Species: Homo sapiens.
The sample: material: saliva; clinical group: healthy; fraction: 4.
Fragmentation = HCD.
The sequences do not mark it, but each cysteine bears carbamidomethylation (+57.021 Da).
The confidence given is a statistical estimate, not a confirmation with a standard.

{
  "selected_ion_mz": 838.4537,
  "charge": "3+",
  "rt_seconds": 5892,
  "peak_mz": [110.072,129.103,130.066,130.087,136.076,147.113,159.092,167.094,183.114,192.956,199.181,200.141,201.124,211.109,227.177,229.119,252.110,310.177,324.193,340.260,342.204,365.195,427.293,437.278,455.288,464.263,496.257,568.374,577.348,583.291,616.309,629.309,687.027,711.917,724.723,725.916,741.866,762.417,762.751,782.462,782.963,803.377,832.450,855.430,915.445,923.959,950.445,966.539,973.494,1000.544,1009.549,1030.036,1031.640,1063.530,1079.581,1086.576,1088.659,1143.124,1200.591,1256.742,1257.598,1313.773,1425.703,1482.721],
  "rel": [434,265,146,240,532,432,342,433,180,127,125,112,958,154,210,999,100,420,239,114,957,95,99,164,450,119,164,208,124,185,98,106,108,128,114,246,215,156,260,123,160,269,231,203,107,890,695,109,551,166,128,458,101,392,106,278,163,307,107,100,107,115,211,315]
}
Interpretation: EVLLLVHNLPQHLFGYSWYKG 0.85
Mods: none
Elemental formula: C122H177N29O29
Theoretical neutral mass: 2512.3267 Da
Precursor error: +5.0 ppm
Bond coverage: 9 of 20
Residues the ladder does not order: E1-V2, N8-L9, P10-Q11, H12-G15, Y16-G21
Peak identities: {"110.07": "immonium H", "136.08": "immonium Y", "159.09": "immonium W", "199.18": "LL-CO internal", "201.12": "a2", "211.11": "b2-H2O", "227.18": "LL internal", "229.12": "b2", "252.11": "HN internal", "324.19": "b3-H2O", "340.26": "LLL internal", "342.20": "b3", "365.20": "HNL internal", "427.29": "a4", "437.28": "b4-H2O", "455.29": "b4", "464.26": "LVHN internal", "568.37": "b5", "629.31": "y10++", "724.72": "y18+++", "741.87": "y12++", "762.42": "y19+++", "762.75": "y19+++ iso1", "803.38": "y6", "832.45": "precursor-H2O+++", "855.43": "y14++", "915.45": "y15-NH3++", "923.96": "y15++", "973.49": "y16++", "1030.04": "y17++", "1086.58": "y18++", "1143.12": "y19++", "1256.74": "b11", "1482.72": "y12"}